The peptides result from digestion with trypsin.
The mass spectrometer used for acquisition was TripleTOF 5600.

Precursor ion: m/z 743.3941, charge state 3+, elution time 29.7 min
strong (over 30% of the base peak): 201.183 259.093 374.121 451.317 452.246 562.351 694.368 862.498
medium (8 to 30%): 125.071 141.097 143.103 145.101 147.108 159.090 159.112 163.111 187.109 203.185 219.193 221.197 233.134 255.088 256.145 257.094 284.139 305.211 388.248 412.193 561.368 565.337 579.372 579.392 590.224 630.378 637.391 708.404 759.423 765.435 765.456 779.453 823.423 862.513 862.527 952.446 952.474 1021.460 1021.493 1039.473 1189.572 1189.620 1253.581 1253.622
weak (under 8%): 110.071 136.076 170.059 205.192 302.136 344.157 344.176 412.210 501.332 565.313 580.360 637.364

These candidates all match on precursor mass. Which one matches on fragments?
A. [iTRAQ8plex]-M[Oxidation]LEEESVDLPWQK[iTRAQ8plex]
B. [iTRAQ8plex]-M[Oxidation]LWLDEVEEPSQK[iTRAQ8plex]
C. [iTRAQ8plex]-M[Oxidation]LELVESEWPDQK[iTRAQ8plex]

Choice A ([iTRAQ8plex]-M[Oxidation]LEEESVDLPWQK[iTRAQ8plex]).

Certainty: near certain
Identified fragments: 451.317 = y_1; 452.246 = b_1; 694.368 = b_3; 562.351 = y_2-NH3; 1253.581 = b_8; 579.372 = y_2; 823.423 = b_4; 765.456 = y_3; 565.337 = b_2; 305.211 = tag ion; 159.090 = imm W; 1021.493 = b_6-H2O; 862.513 = y_4; 952.446 = b_5; 630.378 = b_3-CH4SO; 1039.473 = b_6; 561.368 = y_2-H2O; 412.193 = internal PWQ; 501.332 = b_2-CH4SO; 302.136 = internal SVD